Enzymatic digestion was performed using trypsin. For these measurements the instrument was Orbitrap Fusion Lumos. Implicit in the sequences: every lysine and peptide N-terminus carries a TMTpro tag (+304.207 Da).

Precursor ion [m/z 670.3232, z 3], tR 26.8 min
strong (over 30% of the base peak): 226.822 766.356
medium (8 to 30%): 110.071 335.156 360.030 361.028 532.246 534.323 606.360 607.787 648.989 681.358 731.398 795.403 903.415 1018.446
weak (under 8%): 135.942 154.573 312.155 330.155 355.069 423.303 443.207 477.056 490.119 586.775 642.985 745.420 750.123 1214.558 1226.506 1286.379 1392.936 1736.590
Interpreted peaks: 532.246 (y6+), 335.156 (y7++), 766.356 (y8+), 903.415 (y9+), 1018.446 (y10+), 1214.558 (y12+), 607.787 (y12++), 534.323 (b3+), 681.358 (b4+), 795.403 (b5+), 443.207 (y9-H2O++), 731.398 (b5-CH4SO+), 648.989 (p-CH4SO+++), 312.155 (internal-PVD), 110.071 (Imm-H)
Likeliest peptide: GTAM(ox)NPVDHPHGGGEGR
Confidence: confident, 99%
Modified residues: oxidation on M4 | Precursor error: -1.4 ppm | Order taken from the database: G1-A3, P6-V7, G12-R17